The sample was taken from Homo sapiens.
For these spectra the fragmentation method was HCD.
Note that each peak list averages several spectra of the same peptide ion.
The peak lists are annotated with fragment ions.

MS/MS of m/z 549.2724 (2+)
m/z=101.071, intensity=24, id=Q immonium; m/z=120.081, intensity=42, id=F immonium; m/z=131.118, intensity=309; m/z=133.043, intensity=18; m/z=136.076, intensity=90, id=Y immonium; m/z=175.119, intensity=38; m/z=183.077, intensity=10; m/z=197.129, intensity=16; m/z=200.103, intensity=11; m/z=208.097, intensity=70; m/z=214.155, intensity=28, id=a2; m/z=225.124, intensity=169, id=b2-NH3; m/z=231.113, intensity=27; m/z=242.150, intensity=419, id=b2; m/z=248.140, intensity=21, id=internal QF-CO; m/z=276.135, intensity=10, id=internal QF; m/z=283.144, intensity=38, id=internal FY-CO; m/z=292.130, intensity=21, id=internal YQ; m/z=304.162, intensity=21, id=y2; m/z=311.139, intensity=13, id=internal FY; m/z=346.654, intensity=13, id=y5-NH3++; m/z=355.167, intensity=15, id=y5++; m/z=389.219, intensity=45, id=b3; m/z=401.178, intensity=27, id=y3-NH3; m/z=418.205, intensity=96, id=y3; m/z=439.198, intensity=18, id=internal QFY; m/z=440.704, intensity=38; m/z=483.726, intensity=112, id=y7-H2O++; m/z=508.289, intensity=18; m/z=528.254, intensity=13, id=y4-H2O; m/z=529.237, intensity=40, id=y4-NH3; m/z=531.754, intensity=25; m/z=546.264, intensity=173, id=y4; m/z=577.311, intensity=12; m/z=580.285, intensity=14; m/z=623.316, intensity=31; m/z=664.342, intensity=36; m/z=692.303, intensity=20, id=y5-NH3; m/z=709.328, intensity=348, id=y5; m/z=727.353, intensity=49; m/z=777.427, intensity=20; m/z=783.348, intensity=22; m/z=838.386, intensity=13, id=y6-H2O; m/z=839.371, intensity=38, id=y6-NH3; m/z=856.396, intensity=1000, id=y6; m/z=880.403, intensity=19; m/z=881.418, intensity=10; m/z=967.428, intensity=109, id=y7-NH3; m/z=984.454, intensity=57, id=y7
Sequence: LQFYQNRE (0.99)
Molecular formula: C49H72N14O15
Calculated mass: 1096.5302 Da
Share of listed intensity explained: 79%
Bonds covered: 6 of 7